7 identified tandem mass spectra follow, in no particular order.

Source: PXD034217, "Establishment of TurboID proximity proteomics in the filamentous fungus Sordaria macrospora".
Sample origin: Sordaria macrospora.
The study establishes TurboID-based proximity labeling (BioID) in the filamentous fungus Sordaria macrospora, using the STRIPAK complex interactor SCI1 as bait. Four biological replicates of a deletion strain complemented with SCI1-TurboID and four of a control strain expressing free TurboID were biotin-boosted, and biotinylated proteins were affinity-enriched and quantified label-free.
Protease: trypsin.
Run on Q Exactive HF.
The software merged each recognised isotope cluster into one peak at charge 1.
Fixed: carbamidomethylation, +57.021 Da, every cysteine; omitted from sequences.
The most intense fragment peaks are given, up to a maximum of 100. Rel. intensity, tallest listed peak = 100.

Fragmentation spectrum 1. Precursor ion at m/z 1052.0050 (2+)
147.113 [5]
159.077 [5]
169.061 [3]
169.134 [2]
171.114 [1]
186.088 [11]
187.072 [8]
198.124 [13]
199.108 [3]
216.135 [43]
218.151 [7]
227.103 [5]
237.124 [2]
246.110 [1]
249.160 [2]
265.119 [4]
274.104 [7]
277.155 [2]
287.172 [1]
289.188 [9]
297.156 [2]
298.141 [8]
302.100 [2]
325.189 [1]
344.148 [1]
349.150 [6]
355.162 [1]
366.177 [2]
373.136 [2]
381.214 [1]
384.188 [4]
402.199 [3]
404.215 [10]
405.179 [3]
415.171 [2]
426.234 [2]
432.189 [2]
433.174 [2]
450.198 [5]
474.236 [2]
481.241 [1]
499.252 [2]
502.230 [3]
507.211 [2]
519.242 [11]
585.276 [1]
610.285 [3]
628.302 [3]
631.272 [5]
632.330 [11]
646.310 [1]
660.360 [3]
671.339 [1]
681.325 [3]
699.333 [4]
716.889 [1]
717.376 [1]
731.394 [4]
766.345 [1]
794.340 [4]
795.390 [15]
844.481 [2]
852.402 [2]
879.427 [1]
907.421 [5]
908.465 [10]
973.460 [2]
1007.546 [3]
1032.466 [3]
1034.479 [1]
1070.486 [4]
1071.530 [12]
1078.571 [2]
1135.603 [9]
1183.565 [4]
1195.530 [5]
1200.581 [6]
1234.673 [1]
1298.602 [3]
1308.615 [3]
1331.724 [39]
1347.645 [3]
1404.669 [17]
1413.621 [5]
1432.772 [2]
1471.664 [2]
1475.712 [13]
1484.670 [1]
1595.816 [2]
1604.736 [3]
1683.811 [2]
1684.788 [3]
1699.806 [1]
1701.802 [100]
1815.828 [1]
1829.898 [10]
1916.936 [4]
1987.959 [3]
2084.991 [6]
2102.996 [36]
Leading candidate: DASKPEAGFEYLYLDDAAK
Estimated confidence: fairly confident, 90%
Chemical formula: C95H139N21O33
Monoisotopic mass: 2101.9844 Da
Precursor error: +5.2 ppm
Bonds covered: 18 of 18
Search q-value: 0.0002
Protein match: Biotin carboxylase (SMACR_09567, A0A8S8ZG96)
Assigned peaks: 147.113 [y1] | 159.077 [a2] | 169.061 [b2-H2O] | 187.072 [b2] | 198.124 [internal SK-H2O] | 199.108 [internal PE-CO] | 216.135 [internal SK] | 218.151 [y2] | 227.103 [internal PE] | 246.110 [a3] | 249.160 [internal YL-CO] | 274.104 [b3] | 277.155 [internal YL] | 287.172 [internal ASK] | 289.188 [y3] | 298.141 [internal PEA] | 302.100 [internal DDA] | 344.148 [internal LDD] | 355.162 [internal PEAG] | 373.136 [internal DDAA] | 384.188 [b4-H2O] | 402.199 [b4] | 404.215 [y4] | 405.179 [internal EAGF] | 426.234 [internal KPEA] | 481.241 [b5-H2O] | 499.252 [b5] | 502.230 [internal PEAGF] | 507.211 [internal YLDD] | 519.242 [y5] | 610.285 [b6-H2O] | 628.302 [b6] | 631.272 [internal PEAGFE] | 632.330 [y6] | 671.339 [a7] | 681.325 [b7-H2O] | 699.333 [b7] | 795.390 [y7] | 1032.466 [b10] | 1071.530 [y9] | 1183.565 [y10-NH3] | 1195.530 [b11] | 1200.581 [y10] | 1308.615 [b12] | 1347.645 [y11] | 1404.669 [y12] | 1471.664 [b13] | 1475.712 [y13] | 1684.788 [y15-NH3] | 1701.802 [y15] | 1829.898 [y16] | 1916.936 [y17] | 1987.959 [y18] | 2102.996 [parent]

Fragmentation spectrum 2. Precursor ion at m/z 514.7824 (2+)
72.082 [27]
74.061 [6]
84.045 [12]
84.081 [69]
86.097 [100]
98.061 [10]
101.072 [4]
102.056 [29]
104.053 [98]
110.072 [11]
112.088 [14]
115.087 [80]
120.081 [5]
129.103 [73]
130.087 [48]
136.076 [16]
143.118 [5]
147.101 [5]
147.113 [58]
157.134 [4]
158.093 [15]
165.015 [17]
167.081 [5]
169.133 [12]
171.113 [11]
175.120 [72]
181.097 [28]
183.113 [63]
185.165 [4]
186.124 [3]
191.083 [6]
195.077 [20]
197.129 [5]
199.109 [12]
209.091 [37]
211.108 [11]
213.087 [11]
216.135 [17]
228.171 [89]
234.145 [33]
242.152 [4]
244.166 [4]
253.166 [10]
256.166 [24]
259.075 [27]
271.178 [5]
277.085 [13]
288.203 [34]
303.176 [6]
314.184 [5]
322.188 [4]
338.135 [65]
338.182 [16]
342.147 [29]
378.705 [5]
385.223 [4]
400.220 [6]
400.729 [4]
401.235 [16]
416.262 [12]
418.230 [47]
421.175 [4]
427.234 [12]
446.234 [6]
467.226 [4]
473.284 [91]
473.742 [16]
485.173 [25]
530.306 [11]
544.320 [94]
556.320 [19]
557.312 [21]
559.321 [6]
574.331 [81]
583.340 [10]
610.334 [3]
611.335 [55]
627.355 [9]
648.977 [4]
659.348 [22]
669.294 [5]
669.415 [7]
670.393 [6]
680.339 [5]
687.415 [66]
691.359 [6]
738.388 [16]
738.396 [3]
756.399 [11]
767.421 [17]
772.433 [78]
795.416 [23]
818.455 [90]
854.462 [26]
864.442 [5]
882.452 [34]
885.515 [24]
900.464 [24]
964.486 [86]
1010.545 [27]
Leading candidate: (pyro)-QVMIRPSSK
Estimated confidence: confident, 99%
Chemical formula: C44H77N13O13S
Monoisotopic mass: 1027.5485 Da
Precursor error: +1.7 ppm
Bonds covered: 6 of 8
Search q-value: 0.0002
Protein match: 40S ribosomal protein S22 (SMACR_02193, A0A8S8ZTY7)
Assigned peaks: 72.082 [imm. V] | 84.045 [a1] | 84.081 [imm. K-NH3] | 86.097 [imm. L/I] | 101.072 [imm. Q] | 104.053 [imm. M] | 112.088 [imm. R-NH3] | 129.103 [y1-H2O] | 130.087 [y1-NH3] | 147.113 [y1] | 183.113 [a2] | 211.108 [b2] | 216.135 [y2-H2O] | 234.145 [y2] | 342.147 [b3] | 400.220 [y4-H2O] | 400.729 [y7-H2O^2] | 401.235 [internal MIR] | 418.230 [y4] | 556.320 [y5-H2O] | 574.331 [y5] | 583.340 [a5] | 611.335 [b5] | 670.393 [y6-NH3] | 687.415 [y6] | 691.359 [b6-NH3] | 767.421 [a7] | 795.416 [b7] | 818.455 [y7] | 854.462 [a8] | 864.442 [b8-H2O] | 882.452 [b8]

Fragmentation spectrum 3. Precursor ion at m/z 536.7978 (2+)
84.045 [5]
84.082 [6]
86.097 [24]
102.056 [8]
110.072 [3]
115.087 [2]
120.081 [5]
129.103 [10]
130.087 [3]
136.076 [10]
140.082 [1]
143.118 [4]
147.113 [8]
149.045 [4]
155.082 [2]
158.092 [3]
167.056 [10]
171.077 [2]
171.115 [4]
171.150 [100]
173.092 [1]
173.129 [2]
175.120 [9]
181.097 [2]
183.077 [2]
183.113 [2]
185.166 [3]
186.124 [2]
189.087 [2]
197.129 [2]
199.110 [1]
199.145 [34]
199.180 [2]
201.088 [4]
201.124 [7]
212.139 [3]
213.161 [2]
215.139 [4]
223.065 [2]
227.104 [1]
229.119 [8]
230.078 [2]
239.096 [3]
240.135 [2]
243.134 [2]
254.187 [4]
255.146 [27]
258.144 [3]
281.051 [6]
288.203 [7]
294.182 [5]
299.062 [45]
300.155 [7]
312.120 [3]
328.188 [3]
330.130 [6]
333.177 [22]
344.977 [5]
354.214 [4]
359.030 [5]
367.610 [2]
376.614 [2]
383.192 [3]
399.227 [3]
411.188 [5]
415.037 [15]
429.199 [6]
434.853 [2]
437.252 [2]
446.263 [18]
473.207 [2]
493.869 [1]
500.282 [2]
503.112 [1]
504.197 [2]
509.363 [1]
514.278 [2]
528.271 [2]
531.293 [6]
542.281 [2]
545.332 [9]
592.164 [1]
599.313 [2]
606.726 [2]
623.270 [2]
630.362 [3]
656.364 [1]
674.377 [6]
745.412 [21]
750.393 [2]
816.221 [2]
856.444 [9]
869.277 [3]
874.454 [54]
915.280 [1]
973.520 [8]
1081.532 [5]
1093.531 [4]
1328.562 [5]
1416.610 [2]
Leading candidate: VVEAEVLGEK
Estimated confidence: confident, 99%
Chemical formula: C47H81N11O17
Monoisotopic mass: 1071.5812 Da
Precursor error: -0.1 ppm
Bonds covered: 8 of 9
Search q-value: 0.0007
Protein match: TPR repeat-containing protein (SMACR_07281, A0A8S8ZLY3)
Assigned peaks: 84.045 [imm. E-H2O] | 84.082 [imm. K-NH3] | 86.097 [imm. L/I] | 102.056 [imm. E] | 129.103 [y1-H2O] | 130.087 [y1-NH3] | 143.118 [internal LG-CO] | 147.113 [y1] | 171.115 [internal LG] | 171.150 [a2] | 173.092 [internal EA-CO] | 183.077 [internal EA-H2O] | 185.166 [internal VL-CO] | 199.145 [b2] | 201.088 [internal EA] | 201.124 [internal VE-CO] | 213.161 [internal VL] | 229.119 [internal VE] | 258.144 [y2-H2O] | 300.155 [internal VEA] | 312.120 [internal EAE-H2O] | 328.188 [b3] | 330.130 [internal EAE] | 333.177 [y3] | 399.227 [b4] | 429.199 [internal VEAE] | 446.263 [y4] | 528.271 [b5] | 545.332 [y5] | 656.364 [y6-H2O] | 674.377 [y6] | 745.412 [y7] | 856.444 [y8-H2O] | 874.454 [y8] | 973.520 [y9]

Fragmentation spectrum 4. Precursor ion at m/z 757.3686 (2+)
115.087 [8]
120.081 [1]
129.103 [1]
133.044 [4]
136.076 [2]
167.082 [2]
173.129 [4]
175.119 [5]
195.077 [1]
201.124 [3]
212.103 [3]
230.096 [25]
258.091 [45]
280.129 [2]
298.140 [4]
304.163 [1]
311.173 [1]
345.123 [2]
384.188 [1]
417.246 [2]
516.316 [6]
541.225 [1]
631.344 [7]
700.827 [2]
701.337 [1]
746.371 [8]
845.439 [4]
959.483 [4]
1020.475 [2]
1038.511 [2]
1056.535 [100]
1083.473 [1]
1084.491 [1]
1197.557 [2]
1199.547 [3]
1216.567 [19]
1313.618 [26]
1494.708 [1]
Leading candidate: LSPCPNVDDVLER
Estimated confidence: confident, 99%
Chemical formula: C63H104N18O23S
Monoisotopic mass: 1512.7242 Da
Precursor error: -1.1 ppm
Bonds covered: 12 of 12
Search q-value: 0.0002
Protein match: Uncharacterized protein (SMACR_02584, A0A8S8ZY91)
Assigned peaks: 133.044 [imm. C(cam)] | 173.129 [a2] | 175.119 [y1] | 201.124 [b2] | 212.103 [internal PN] | 230.096 [internal PC-CO] | 258.091 [internal PC] | 304.163 [y2] | 311.173 [internal PNV] | 345.123 [internal SPC] | 417.246 [y3] | 516.316 [y4] | 541.225 [internal PNVDD] | 631.344 [y5] | 700.827 [y12^2] | 746.371 [y6] | 845.439 [y7] | 959.483 [y8] | 1056.535 [y9] | 1199.547 [y10-NH3] | 1216.567 [y10] | 1313.618 [y11]

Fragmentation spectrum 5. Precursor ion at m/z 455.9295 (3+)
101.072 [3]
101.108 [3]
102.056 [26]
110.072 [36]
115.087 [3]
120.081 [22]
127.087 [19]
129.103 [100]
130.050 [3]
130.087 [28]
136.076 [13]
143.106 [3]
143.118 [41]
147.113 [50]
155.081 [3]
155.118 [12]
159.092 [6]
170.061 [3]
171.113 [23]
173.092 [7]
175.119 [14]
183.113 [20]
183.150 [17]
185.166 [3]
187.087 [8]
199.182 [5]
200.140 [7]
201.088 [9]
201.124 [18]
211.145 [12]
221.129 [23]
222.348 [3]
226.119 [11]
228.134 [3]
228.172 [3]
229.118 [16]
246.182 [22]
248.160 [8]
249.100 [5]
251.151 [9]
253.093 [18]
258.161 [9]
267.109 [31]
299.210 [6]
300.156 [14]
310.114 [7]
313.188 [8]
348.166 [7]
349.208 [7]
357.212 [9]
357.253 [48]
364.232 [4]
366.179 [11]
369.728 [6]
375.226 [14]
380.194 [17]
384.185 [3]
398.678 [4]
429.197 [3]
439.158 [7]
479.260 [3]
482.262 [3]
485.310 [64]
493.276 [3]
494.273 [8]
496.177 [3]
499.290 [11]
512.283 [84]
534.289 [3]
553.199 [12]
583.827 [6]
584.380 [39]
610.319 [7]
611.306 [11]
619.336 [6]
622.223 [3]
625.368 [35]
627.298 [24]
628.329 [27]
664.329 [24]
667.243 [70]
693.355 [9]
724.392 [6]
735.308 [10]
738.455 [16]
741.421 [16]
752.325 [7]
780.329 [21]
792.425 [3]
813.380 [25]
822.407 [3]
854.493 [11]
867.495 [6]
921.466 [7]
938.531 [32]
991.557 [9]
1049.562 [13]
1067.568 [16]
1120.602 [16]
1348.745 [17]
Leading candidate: KAVEAELLHEVK
Estimated confidence: confident, 99%
Chemical formula: C61H104N16O19
Monoisotopic mass: 1364.7664 Da
Precursor error: +0.2 ppm
Bonds covered: 11 of 11
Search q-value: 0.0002
Protein match: Uncharacterized protein (SMACR_06292, A0A8S8ZWH9)
Assigned peaks: 101.108 [a1] | 102.056 [imm. E] | 110.072 [imm. H] | 129.103 [y1-H2O] | 130.087 [y1-NH3] | 147.113 [y1] | 183.113 [b2-NH3] | 200.140 [b2] | 228.172 [y2-H2O] | 246.182 [y2] | 299.210 [b3] | 300.156 [internal AVE] | 313.188 [y5^2] | 348.166 [internal HEV-H2O] | 357.212 [y3-H2O] | 366.179 [internal HEV] | 369.728 [y6^2] | 375.226 [y3] | 380.194 [internal LHE] | 429.197 [internal VEAE] | 479.260 [internal LHEV] | 482.262 [b5-NH3] | 493.276 [internal ELLH] | 494.273 [y4-H2O] | 499.290 [b5] | 512.283 [y4] | 534.289 [y9^2] | 583.827 [y10^2] | 610.319 [b6-H2O] | 611.306 [b6-NH3] | 619.336 [y11^2] | 625.368 [y5] | 628.329 [b6] | 724.392 [b7-NH3] | 738.455 [y6] | 741.421 [b7] | 854.493 [b8] | 867.495 [y7] | 938.531 [y8] | 991.557 [b9] | 1049.562 [y9-H2O] | 1067.568 [y9] | 1120.602 [b10]

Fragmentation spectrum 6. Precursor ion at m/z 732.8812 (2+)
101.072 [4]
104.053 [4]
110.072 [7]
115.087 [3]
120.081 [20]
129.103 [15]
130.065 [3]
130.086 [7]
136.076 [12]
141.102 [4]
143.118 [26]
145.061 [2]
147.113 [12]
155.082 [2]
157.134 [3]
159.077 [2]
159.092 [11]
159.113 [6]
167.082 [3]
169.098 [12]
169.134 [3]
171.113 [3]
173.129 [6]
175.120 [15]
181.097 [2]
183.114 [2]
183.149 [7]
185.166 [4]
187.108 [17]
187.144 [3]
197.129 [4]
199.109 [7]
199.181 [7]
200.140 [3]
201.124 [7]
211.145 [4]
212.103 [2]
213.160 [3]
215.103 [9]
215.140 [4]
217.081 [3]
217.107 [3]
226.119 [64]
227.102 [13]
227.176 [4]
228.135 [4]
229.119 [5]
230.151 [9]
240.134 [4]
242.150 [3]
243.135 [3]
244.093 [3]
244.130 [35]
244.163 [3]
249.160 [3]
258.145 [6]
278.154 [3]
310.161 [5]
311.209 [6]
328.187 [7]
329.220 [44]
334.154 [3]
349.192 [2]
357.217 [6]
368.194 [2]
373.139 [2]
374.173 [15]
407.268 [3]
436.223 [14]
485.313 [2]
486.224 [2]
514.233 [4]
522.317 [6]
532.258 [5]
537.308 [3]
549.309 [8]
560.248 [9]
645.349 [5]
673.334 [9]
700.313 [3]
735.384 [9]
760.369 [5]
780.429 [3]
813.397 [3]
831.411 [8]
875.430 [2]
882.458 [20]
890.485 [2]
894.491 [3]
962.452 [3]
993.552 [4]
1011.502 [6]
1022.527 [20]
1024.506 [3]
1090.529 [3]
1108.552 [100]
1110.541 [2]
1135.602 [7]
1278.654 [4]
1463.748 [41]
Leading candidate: VSGIPEFWLSAMK
Estimated confidence: confident, 99%
Chemical formula: C69H105N15O18S
Monoisotopic mass: 1463.7483 Da
Precursor error: -0.3 ppm
Bonds covered: 11 of 12
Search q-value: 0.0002
Protein match: Nucleosome assembly protein (SMACR_04506, A0A8S9A309)
Assigned peaks: 104.053 [imm. M] | 120.081 [imm. F] | 129.103 [y1-H2O] | 130.086 [y1-NH3] | 143.118 [internal GI-CO] | 145.061 [internal SG] | 147.113 [y1] | 159.077 [internal SA] | 159.092 [imm. W] | 159.113 [a2] | 169.098 [b2-H2O] | 171.113 [internal GI] | 173.129 [internal LS-CO] | 183.114 [internal LS-H2O] | 183.149 [internal IP-CO] | 187.108 [b2] | 199.109 [internal PE-CO] | 201.124 [internal LS] | 211.145 [internal IP] | 226.119 [b3-H2O] | 227.102 [internal PE] | 240.134 [internal SGI-H2O] | 244.130 [b3] | 258.145 [internal SGI] | 278.154 [y2] | 329.220 [a4] | 334.154 [internal FW] | 349.192 [y3] | 357.217 [b4] | 368.194 [y6^2] | 374.173 [internal PEF] | 436.223 [y4] | 549.309 [y5] | 673.334 [internal PEFWL] | 735.384 [y6] | 760.369 [internal PEFWLS] | 882.458 [y7] | 1011.502 [y8] | 1108.552 [y9] | 1278.654 [y11]

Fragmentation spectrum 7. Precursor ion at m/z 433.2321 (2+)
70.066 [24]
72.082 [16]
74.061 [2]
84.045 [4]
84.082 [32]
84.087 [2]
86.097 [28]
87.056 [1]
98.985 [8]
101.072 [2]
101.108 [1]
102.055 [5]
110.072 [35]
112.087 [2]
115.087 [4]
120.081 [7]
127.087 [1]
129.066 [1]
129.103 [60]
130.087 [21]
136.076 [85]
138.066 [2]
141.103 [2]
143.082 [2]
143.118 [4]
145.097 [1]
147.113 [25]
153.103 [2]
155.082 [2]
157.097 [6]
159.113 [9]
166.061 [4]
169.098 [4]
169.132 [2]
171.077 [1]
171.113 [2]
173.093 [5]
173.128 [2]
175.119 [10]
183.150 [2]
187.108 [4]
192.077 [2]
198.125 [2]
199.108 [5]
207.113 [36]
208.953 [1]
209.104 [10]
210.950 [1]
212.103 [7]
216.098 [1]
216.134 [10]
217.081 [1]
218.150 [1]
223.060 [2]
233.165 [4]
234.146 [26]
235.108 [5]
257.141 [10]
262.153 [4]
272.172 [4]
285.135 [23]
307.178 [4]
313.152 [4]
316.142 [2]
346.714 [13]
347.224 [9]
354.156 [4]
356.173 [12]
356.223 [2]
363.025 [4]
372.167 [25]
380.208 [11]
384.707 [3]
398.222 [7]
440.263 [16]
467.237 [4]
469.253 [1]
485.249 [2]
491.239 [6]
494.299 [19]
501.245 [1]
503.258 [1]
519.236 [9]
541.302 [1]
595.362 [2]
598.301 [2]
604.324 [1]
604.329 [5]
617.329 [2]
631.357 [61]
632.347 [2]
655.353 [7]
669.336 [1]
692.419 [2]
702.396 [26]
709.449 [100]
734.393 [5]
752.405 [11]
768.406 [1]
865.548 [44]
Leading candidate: YAHFISK
Estimated confidence: confident, 99%
Chemical formula: C42H60N10O10
Monoisotopic mass: 864.4494 Da
Precursor error: +0.3 ppm
Bonds covered: 6 of 6
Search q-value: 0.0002
Protein match: Dipeptidyl peptidase 3 (SMACR_04358, A0A8S9A2N1)
Assigned peaks: 84.082 [imm. K-NH3] | 86.097 [imm. L/I] | 101.108 [imm. K] | 110.072 [imm. H] | 120.081 [imm. F] | 129.103 [y1-H2O] | 130.087 [y1-NH3] | 136.076 [imm. Y] | 147.113 [y1] | 207.113 [a2] | 209.104 [internal AH] | 216.134 [y2-H2O] | 234.146 [y2] | 235.108 [b2] | 257.141 [internal HF-CO] | 285.135 [internal HF] | 307.178 [y5-H2O^2] | 354.156 [b3-H2O] | 356.173 [internal AHF] | 372.167 [b3] | 398.222 [internal HFI] | 469.253 [internal AHFI] | 485.249 [internal HFIS] | 491.239 [a4] | 494.299 [y4] | 519.236 [b4] | 631.357 [y5] | 702.396 [y6]